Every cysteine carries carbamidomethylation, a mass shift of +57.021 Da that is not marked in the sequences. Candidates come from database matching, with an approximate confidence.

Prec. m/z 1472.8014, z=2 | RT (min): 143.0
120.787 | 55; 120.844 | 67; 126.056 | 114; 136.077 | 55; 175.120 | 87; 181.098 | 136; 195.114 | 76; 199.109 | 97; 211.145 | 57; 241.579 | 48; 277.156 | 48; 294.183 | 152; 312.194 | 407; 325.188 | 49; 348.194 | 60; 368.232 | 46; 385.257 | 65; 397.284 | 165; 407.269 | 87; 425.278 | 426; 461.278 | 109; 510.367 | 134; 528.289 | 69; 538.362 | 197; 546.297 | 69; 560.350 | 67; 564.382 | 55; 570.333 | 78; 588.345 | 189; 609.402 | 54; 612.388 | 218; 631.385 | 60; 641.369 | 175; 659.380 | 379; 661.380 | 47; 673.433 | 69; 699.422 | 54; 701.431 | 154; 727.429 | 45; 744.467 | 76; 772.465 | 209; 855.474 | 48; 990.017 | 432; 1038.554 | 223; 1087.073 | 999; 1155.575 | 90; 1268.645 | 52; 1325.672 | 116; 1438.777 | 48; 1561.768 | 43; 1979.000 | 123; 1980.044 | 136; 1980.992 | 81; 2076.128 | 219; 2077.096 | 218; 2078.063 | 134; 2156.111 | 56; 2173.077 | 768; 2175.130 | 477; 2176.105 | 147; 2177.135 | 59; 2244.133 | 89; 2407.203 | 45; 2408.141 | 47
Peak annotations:
175.120 → y1 +R
385.257 → y3 +PL
612.388 → y5 +LN
855.474 → y7 +QD
1155.575 → y10 +GNE
1268.645 → y11 +L
1325.672 → y12 +G
1438.777 → y13 +I
1979.000 → y19
990.017 → y19++
1038.554 → y20++ +P
1087.073 → y21++ +P
2244.133 → y22 +A
2407.203 → y23 +Y
211.145 → b2 +IP
312.194 → b3 +T
425.278 → b4 +L
538.362 → b5 +L
701.431 → b6 +Y
772.465 → b7 +A
368.232 → y3-NH3
2156.111 → y21-NH3
294.183 → b3-H2O
407.269 → b4-H2O
397.284 → a4
510.367 → a5
673.433 → a6
744.467 → a7
181.098 → int PT-H2O
195.114 → int PP
199.109 → int PT
277.156 → int LY
325.188 → int LNP
348.194 → int LYA
461.278 → int LLYA
588.345 → int PTLLY
659.380 → int PTLLYA
136.077 → immonium Y
Possible identities:
- IPTLLYAPPPPSASTIGLGNEQDLNPLR [almost certain, 99%]
Formula: C133H214N34O41
Theoretical neutral mass: 2943.5706 Da
Mass error: +6.0 ppm
Bond coverage: 16 of 27
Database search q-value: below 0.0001
Protein match: Sam51p (SAM51, A0A1D8PN01)
Position in protein: 400-427
Precursor neutral mass: 2943.588 Da

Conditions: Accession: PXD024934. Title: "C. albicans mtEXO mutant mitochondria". The sample was prepared from Candida albicans. Sample conditions: material: isolated mitochondria; extract: FASP trypsin digest. Cleaved with trypsin. The spectra come from LTQ Orbitrap Elite, and fragmentation was by HCD.